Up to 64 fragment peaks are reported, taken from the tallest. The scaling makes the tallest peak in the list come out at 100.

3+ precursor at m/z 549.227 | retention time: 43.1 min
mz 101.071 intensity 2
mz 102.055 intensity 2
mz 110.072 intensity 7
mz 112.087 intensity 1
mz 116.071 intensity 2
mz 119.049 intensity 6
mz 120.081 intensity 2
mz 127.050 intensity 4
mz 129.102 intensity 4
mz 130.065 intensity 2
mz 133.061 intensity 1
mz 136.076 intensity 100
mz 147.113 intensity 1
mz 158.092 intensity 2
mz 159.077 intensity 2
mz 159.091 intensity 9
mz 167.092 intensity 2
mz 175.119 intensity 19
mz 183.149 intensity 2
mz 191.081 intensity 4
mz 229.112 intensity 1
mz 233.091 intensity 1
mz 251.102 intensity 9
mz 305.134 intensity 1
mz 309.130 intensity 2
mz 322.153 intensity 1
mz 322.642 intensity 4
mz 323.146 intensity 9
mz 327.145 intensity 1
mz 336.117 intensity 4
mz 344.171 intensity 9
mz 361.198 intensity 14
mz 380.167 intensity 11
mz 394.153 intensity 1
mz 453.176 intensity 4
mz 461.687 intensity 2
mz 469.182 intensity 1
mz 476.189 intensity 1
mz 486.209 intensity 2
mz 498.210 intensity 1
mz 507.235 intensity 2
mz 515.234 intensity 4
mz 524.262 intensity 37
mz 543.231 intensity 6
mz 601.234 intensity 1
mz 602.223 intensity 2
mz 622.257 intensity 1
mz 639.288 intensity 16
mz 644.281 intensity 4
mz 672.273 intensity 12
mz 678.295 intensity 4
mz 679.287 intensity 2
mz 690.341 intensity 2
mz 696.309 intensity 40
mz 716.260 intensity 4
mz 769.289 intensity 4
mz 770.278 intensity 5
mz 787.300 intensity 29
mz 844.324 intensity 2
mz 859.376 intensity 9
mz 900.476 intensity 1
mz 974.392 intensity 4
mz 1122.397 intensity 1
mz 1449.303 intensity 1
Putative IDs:
1. (+57.02)-ANHYEDYGDYWR - 35%
2. ANHYE(+57.02)DYGDYWR - 30%
3. ANH(+57.02)YEDYGDYWR - 5%
Positional isomers that this scan does not fully resolve.
Precursor neutral mass: 1644.659 Da
What each peak is, taking the likeliest candidate:
a1	101.071
immonium E	102.055
immonium H	110.072
immonium R-NH3	112.087
immonium Y	136.076
y1-NH3	158.092
immonium W	159.091
y1	175.119
int DYG	336.117
y2-NH3	344.171
y2	361.198
b3	380.167
b6(2+)	394.153
y3-NH3	507.235
a4	515.234
y3	524.262
b4	543.231
y4-NH3	622.257
y4	639.288
a5	644.281
b5	672.273
y5-H2O	678.295
y5-NH3	679.287
y5	696.309
b6-H2O	769.289
b6-NH3	770.278
b6	787.300
y6	859.376
y7	974.392

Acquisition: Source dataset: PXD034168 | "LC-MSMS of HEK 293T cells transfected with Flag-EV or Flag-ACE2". The sample analysed here came from Homo sapiens. Sample conditions: strain: HEK293T; material: cell lysate; genotype: Flag-ACE2 overexpression; treatment: bait: Flag-ACE2; extract: anti-FLAG M2 immunoprecipitation, whole gel lane. The sample was digested using trypsin. Recorded with HCD fragmentation (instrument: Q Exactive HF).